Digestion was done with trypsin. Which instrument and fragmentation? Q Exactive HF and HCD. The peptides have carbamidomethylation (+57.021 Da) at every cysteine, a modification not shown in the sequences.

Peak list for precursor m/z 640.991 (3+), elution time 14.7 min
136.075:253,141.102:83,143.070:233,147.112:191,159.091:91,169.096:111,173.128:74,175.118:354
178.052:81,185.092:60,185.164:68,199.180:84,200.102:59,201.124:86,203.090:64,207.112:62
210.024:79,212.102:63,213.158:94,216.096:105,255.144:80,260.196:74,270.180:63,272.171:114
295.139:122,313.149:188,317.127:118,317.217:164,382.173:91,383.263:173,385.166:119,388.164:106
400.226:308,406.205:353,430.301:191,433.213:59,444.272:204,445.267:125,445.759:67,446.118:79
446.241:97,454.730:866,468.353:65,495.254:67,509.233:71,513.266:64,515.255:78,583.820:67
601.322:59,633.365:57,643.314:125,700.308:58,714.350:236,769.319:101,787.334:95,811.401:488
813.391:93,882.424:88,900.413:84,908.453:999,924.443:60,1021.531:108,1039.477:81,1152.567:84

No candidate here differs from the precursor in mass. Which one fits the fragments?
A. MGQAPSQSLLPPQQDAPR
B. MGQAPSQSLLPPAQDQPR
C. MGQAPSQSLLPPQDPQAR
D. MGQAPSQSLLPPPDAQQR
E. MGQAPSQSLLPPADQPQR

B, MGQAPSQSLLPPAQDQPR. Matched b and y fragment ions: 13 for A, 16 for B, 12 for C, 12 for D and 14 for E.

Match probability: 0.99
Ions assigned:
908.453: y8
454.730: y8^2+
811.401: y7
175.118: y1
406.205: y7^2+
400.226: y3
714.350: y6
313.149: int(PSQ)
643.314: y5
295.139: int(PSQ-H2O)
317.127: b3
272.171: y2
169.096: int(AP)
1021.531: y9
388.164: b4
216.096: int(SQ)
769.319: b8-H2O
787.334: b8
201.124: int(SL)
900.413: b9
141.102: int(AP-CO)
255.144: y2-NH3
515.255: y4
173.128: int(SL-CO)
509.233: int(PPAQD)
513.266: int(PSQSL)
185.092: int(PS)
200.102: int(QA)
700.308: b7